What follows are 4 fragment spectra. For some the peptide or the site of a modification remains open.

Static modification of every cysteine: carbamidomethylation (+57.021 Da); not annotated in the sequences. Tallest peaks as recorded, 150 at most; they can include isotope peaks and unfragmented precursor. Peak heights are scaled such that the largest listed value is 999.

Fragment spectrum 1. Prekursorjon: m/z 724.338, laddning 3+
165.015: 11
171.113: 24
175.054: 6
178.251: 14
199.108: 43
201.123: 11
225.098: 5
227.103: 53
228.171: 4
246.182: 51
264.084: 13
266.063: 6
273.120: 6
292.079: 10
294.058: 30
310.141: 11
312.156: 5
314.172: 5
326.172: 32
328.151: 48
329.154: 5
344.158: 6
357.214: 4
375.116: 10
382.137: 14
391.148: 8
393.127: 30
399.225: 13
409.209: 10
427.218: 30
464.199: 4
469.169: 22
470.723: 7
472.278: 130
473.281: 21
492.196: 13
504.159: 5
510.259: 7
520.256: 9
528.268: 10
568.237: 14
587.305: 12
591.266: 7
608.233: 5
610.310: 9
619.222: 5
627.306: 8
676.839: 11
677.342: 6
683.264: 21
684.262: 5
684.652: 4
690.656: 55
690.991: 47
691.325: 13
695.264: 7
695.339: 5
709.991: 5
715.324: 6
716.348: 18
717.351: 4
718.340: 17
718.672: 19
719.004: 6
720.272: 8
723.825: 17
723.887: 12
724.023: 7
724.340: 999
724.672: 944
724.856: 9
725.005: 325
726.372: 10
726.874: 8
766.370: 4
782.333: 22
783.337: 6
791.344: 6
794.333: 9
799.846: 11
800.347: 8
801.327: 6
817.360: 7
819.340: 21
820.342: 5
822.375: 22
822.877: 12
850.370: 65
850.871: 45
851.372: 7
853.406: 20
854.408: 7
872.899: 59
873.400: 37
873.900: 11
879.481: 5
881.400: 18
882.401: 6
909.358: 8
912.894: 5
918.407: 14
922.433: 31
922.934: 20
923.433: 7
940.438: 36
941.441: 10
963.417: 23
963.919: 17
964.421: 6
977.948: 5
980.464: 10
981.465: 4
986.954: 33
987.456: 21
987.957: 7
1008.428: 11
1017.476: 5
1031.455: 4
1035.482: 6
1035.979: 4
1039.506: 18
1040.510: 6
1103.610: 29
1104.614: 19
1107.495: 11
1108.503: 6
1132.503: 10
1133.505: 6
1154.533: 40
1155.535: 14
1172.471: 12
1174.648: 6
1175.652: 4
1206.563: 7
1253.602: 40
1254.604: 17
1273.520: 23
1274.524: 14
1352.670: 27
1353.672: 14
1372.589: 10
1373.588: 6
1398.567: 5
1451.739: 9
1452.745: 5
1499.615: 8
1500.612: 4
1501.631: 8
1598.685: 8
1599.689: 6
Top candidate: none found
Observed mass: 2169.992 Da

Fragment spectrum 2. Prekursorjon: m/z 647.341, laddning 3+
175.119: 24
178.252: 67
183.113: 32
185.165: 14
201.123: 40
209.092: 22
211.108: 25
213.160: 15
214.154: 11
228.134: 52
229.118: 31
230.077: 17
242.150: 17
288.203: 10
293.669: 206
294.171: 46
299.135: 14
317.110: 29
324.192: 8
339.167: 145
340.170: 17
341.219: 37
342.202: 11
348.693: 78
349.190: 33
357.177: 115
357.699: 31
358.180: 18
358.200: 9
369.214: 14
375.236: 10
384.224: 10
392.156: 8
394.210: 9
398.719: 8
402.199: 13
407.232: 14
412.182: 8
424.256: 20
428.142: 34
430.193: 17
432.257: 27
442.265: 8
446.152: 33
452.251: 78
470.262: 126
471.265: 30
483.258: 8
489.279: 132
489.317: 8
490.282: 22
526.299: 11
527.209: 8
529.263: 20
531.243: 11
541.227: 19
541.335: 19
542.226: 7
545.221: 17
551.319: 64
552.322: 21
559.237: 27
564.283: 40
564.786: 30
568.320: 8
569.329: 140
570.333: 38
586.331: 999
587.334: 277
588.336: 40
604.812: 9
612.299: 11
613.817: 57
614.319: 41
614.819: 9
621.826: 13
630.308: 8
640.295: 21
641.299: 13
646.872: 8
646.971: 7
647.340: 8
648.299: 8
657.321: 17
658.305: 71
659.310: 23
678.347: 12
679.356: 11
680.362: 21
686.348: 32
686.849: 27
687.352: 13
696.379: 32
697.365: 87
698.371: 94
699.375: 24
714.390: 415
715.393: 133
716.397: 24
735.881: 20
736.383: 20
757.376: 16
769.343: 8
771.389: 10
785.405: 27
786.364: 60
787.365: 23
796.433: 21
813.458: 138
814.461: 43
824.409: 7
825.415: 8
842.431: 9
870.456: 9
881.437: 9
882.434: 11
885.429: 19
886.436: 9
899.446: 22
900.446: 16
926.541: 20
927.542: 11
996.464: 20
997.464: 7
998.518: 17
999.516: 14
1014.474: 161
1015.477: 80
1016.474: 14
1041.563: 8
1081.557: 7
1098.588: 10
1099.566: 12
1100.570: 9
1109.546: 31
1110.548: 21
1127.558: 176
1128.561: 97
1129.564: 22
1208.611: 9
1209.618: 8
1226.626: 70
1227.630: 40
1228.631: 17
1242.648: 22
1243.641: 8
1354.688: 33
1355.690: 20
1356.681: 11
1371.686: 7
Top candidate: unknown
Observed mass: 1939.001 Da

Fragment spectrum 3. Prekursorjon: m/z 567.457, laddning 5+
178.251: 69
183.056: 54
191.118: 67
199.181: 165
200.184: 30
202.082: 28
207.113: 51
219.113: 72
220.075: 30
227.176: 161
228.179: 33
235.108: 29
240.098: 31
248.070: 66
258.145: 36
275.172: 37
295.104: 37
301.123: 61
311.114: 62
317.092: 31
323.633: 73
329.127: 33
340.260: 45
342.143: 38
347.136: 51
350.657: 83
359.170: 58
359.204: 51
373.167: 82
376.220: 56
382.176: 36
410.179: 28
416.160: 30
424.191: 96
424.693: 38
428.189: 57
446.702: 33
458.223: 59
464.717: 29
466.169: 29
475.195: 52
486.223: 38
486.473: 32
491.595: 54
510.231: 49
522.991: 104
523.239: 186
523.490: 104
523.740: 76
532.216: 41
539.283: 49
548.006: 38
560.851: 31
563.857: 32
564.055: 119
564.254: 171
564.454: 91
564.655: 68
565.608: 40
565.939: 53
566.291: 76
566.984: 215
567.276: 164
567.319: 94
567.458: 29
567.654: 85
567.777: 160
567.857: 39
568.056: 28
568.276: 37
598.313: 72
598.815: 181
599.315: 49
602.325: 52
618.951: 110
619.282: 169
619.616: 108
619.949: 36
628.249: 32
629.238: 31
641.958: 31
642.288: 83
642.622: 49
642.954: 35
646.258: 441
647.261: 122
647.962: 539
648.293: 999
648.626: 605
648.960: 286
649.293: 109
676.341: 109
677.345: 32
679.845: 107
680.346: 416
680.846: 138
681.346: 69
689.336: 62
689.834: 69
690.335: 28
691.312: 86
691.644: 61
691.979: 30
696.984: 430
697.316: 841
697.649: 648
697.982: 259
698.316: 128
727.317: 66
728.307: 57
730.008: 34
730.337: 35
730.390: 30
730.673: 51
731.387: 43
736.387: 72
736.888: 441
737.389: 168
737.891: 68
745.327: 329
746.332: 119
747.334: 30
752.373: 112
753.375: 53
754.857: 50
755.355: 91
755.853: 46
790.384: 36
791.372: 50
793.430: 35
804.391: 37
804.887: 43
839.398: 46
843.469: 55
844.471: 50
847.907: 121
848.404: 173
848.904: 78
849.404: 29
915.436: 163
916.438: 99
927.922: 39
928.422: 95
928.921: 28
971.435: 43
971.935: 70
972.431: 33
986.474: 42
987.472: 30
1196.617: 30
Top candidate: W(+31.99)QQGNVFSCSVMHEALHNHYTQK, 85%
Intensity explained: 57%; Backbone bonds with an ion: 16 of 22; Observed mass: 2832.249 Da
Assignments: 275.172 y2, 376.220 y3, 539.283 y4, 676.341 y5, 790.384 y6, 689.336 y11 2+, 754.857 y12 2+, 804.391 y13 2+, 847.907 y14 2+, 565.608 y14 3+, 927.922 y15 2+, 618.951 y15 3+, 971.435 y16 2+, 647.962 y16 3+, 696.984 y17 3+, 730.008 y18 3+, 347.136 b2, 475.195 b3, 532.216 b4, 646.258 b5, 745.327 b6, 258.145 y2-NH3, 839.398 y14-NH3 2+, 329.127 b2-H2O, 628.249 b5-H2O, 629.238 b5-NH3, 727.317 b6-H2O, 728.307 b6-NH3, 563.857 prec-H2O 5+, 564.055 prec-NH3 5+, 567.458 prec 5+, 428.189 int. QQGN, 564.254 prec-NH3 5+ iso1, 564.454 prec-NH3 5+ iso2, 564.655 prec-NH3 5+ iso3, 565.939 y14 3+ iso1, 567.654 prec 5+ iso1, 567.857 prec 5+ iso2, 568.056 prec 5+ iso3, 619.282 y15 3+ iso1, 619.616 y15 3+ iso2, 619.949 y15 3+ iso3, 647.261 b5 iso1, 648.293 y16 3+ iso1, 648.626 y16 3+ iso2, 648.960 y16 3+ iso3, 677.345 y5 iso1, 689.834 y11 2+ iso1, 690.335 y11 2+ iso2, 697.316 y17 3+ iso1, 697.649 y17 3+ iso2, 697.982 y17 3+ iso3, 730.337 y18 3+ iso1, 730.673 y18 3+ iso2, 746.332 b6 iso1, 747.334 b6 iso2, 755.355 y12 2+ iso1, 755.853 y12 2+ iso2, 804.887 y13 2+ iso1, 848.404 y14 2+ iso1, 848.904 y14 2+ iso2, 849.404 y14 2+ iso3, 971.935 y16 2+ iso1, 972.431 y16 2+ iso2

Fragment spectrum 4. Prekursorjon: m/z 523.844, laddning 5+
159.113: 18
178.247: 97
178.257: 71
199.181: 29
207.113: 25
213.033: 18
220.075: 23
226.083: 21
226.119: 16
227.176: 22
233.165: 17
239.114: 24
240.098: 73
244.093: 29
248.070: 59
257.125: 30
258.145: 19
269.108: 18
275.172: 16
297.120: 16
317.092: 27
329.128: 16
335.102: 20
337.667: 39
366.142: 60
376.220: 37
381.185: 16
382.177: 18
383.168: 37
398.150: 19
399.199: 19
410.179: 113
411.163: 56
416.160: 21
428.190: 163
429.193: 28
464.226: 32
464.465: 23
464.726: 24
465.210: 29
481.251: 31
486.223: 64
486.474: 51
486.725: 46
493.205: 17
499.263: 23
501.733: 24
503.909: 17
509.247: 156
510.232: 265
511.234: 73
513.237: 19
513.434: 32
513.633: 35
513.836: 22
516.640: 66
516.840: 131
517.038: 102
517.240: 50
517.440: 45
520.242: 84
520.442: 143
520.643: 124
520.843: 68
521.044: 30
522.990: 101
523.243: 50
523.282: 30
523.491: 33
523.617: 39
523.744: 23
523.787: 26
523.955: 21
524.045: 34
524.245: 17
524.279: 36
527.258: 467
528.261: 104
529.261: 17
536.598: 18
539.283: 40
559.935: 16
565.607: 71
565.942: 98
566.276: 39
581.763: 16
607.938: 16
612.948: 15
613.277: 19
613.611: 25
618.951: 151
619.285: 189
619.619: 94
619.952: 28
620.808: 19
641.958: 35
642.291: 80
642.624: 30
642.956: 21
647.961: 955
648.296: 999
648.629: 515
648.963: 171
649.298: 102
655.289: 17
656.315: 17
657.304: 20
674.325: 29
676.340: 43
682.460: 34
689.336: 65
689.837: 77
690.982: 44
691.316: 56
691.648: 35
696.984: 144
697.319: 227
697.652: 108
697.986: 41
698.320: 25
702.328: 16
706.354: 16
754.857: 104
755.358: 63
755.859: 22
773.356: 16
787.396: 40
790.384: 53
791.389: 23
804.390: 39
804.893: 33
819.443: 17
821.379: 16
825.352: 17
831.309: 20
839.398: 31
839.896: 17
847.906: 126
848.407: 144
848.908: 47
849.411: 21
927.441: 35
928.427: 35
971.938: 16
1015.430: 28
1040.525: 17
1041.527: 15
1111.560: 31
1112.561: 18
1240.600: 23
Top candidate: QQGNVFSCSVMHEALHNHYTQK, 99%
Intensity explained: 74%; Backbone bonds with an ion: 18 of 21; Observed mass: 2614.184 Da
Assignments: 275.172 y2, 376.220 y3, 539.283 y4, 676.340 y5, 226.119 y5 3+, 790.384 y6, 927.441 y7, 464.226 y7 2+, 1040.525 y8, 1111.560 y9, 1240.600 y10, 620.808 y10 2+, 689.336 y11 2+, 754.857 y12 2+, 804.390 y13 2+, 536.598 y13 3+, 847.906 y14 2+, 565.607 y14 3+, 618.951 y15 3+, 647.961 y16 3+, 696.984 y17 3+, 257.125 b2, 428.190 b4, 527.258 b5, 674.325 b6, 258.145 y2-NH3, 773.356 y6-NH3, 839.398 y14-NH3 2+, 239.114 b2-H2O, 240.098 b2-NH3, 297.120 b3-NH3, 410.179 b4-H2O, 411.163 b4-NH3, 509.247 b5-H2O, 510.232 b5-NH3, 656.315 b6-H2O, 657.304 b6-NH3, 499.263 a5, 520.242 prec-H2O 5+, 520.442 prec-NH3 5+, 220.075 int. SC-CO, 248.070 int. SC, 269.108 int. MH, 317.092 int. SCS-H2O, 335.102 int. SCS, 398.150 int. MHE, 399.199 int. QGNV, 429.193 b4 iso1, 464.726 y7 2+ iso1, 511.234 b5-NH3 iso1, 520.643 prec-NH3 5+ iso1, 520.843 prec-NH3 5+ iso2, 521.044 prec-NH3 5+ iso3, 528.261 b5 iso1, 529.261 b5 iso2, 565.942 y14 3+ iso1, 566.276 y14 3+ iso2, 619.285 y15 3+ iso1, 619.619 y15 3+ iso2, 619.952 y15 3+ iso3, 648.296 y16 3+ iso1, 648.629 y16 3+ iso2, 648.963 y16 3+ iso3, 689.837 y11 2+ iso1, 697.319 y17 3+ iso1, 697.652 y17 3+ iso2, 697.986 y17 3+ iso3, 755.358 y12 2+ iso1, 755.859 y12 2+ iso2, 791.389 y6 iso1, 804.893 y13 2+ iso1, 839.896 y14-NH3 2+ iso1, 848.407 y14 2+ iso1, 848.908 y14 2+ iso2, 849.411 y14 2+ iso3, 1041.527 y8 iso1, 1112.561 y9 iso1

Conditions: This sample is of Homo sapiens origin. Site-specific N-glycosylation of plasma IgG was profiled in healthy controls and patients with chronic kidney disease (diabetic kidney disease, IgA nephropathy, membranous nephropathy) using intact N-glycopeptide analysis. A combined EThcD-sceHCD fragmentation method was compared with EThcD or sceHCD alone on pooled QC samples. enzyme=trypsin. Which instrument and fragmentation? Orbitrap Fusion Lumos and HCD.